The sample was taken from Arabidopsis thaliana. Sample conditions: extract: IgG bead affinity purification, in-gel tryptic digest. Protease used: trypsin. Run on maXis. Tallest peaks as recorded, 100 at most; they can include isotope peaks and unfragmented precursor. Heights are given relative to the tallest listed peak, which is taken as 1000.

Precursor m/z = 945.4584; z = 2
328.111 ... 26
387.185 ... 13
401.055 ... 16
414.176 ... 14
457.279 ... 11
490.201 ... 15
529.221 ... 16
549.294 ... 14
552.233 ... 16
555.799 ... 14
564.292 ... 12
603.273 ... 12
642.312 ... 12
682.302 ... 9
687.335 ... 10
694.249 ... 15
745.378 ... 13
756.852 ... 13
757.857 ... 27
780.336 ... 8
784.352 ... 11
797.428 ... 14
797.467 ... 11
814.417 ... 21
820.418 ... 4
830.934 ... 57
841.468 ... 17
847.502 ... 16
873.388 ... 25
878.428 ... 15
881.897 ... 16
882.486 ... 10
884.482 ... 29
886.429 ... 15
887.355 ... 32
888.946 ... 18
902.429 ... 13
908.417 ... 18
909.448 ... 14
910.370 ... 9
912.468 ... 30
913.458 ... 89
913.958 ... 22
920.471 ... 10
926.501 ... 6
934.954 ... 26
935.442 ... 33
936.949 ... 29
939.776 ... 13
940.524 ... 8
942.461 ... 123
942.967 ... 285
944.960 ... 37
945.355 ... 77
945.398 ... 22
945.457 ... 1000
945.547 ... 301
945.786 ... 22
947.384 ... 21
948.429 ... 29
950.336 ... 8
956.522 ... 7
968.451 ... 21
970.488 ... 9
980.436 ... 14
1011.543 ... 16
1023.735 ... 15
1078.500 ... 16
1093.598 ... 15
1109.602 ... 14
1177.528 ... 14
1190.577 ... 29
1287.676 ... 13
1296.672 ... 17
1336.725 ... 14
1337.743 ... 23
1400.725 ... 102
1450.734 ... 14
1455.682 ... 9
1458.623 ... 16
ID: DDMKPIIVQNADDIM(ox)R - 90%
Molecular formula: C78H132N22O28S2
Monoisotopic mass: 1888.9023 Da
Matched intensity: 42%
Bonds covered: 4 of 15
Explained peaks: 490.201 b4; 912.468 b8; 913.458 precursor-CH4SO²⁺; 913.958 precursor-CH4SO²⁺ isotope; 936.949 precursor-NH3²⁺; 945.457 precursor²⁺; 1190.577 y10; 1336.725 y12-CH4SO; 1400.725 y12; 1455.682 b13